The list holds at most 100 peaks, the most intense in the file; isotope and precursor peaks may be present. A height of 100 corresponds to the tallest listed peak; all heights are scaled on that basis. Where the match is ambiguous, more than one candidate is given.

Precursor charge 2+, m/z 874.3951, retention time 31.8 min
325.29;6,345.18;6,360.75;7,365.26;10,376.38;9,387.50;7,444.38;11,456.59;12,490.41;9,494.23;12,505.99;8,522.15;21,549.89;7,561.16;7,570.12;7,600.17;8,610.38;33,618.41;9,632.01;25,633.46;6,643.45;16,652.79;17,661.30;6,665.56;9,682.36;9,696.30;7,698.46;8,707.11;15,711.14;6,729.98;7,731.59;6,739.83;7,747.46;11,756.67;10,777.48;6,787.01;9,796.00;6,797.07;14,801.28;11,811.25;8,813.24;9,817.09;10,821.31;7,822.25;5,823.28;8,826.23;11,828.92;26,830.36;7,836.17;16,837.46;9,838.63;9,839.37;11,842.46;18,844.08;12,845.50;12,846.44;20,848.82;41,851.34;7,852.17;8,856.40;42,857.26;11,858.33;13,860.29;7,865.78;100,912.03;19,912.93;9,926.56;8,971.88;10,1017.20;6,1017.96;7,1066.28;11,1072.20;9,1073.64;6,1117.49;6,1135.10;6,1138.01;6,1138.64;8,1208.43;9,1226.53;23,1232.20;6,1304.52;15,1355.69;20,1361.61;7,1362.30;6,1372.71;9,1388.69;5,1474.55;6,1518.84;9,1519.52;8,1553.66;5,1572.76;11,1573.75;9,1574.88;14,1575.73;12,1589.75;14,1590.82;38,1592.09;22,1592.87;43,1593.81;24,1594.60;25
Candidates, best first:
#1 (+229.16)-YEC(+57.02)MVC(+57.02)C(+57.02)ELVR, probability 0.99
Calculated mass: 1746.7764 Da
Matched intensity: 21%
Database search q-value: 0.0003
Protein: Transcriptional repressor NF-X1 (NFX1, Q12986)
Order taken from the database: V10-R11
Fragment ions: 865.78: parent-H2O++, 1226.53: y9, 522.15: b2, 1355.69: y10, 836.17: y6, 494.23: a2, 1066.28: y8, 365.26: a1, 682.36: b3, 813.24: b4, 1072.20: b6, 1208.43: y9-H2O, 1361.61: b8, 1232.20: b7, 1474.55: b9

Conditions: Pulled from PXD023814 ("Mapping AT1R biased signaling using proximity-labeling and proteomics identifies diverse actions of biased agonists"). The sample comes from Homo sapiens. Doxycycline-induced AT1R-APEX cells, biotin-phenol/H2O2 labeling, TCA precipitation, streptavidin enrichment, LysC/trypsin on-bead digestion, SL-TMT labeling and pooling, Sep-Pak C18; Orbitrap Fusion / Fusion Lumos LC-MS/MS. Sample conditions: material: cells (streptavidin-enriched proximity-labeled proteins); genotype: doxycycline-inducible AT1R-APEX overexpression; extract: biotin-streptavidin enrichment; method: TMT multiplexed labeling, Orbitrap. Protein digestion was performed with trypsin. Fragment ions were generated by CID. Fragment m/z values are accurate only to about 0.5.